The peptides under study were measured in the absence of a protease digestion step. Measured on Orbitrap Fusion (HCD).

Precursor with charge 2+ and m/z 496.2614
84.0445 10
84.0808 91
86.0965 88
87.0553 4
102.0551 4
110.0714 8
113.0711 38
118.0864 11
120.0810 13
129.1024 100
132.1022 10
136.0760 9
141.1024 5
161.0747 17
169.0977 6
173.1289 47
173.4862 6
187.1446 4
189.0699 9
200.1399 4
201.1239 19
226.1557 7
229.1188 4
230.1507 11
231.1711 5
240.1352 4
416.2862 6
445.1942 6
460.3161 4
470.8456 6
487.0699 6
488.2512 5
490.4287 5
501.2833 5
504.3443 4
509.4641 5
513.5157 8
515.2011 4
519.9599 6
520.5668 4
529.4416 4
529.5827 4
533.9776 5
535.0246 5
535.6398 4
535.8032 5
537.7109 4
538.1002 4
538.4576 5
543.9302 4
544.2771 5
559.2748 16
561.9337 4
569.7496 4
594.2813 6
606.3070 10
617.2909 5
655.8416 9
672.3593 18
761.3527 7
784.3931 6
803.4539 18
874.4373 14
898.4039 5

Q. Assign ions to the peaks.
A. 118.0864 is y1, 231.1711 is y2, 460.3161 is y4, 803.4539 is y7, 189.0699 is b2, 761.3527 is b7, 874.4373 is b8, 161.0747 is a2, 445.1942 is DDLT internal, 84.0808 is immonium K-NH3, 86.0965 is immonium L/I

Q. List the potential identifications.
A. GMDDLTKLV (confident)

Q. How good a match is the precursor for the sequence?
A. The theoretical m/z is 496.2601, which gives an error of +2.7 ppm.

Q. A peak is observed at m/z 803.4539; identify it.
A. Identity of m/z 803.4539: y7 - the last 7 residues (DDLTKLV), charge 1+.

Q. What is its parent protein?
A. Sister chromatid cohesion protein PDS5 homolog B (PDS5B, Q9NTI5), residues 1230 to 1238.

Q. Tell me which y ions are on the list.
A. y1, y2, y4 and y7.